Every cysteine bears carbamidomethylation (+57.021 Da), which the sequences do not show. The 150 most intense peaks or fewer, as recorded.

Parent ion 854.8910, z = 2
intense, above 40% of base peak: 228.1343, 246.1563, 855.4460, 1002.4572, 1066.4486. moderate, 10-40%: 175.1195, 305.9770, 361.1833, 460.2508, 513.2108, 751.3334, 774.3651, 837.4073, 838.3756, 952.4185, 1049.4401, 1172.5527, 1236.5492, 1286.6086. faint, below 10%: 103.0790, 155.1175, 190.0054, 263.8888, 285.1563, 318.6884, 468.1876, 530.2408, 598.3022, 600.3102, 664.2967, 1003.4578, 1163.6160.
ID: INMNGINNSSGM[+15.9949]VDAR
Confidence: 99%
Also possible: nothing close
Chemical formula: C66H113N23O26S2
Calculated mass: 1707.7669 Da
Precursor error: +0.3 ppm
Matched intensity: 72%
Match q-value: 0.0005
Precursor neutral mass: 1707.767 Da
Fragment annotation:
175.1195 y1
228.1343 b2
246.1563 y2
285.1563 int(NGI)
361.1833 y3
460.2508 y4
513.2108 b5-NH3
530.2408 b5
600.3102 y6-CH4SO
664.2967 y6
751.3334 y7
838.3756 y8
952.4185 y9
1002.4572 y10-CH4SO
1003.4578 y10-CH4SO+i
1049.4401 y10-NH3
1066.4486 y10
1236.5492 y12
1286.6086 y13-CH4SO

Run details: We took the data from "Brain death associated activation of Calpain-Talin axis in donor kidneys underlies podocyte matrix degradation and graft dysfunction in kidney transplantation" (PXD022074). The specimen is from Homo sapiens. Conditions of this sample: run type: fraction series; material: kidney cortex biopsy, pooled; fraction: gel slice 22. The digest was prepared with trypsin. The instrument was Q Exactive HF.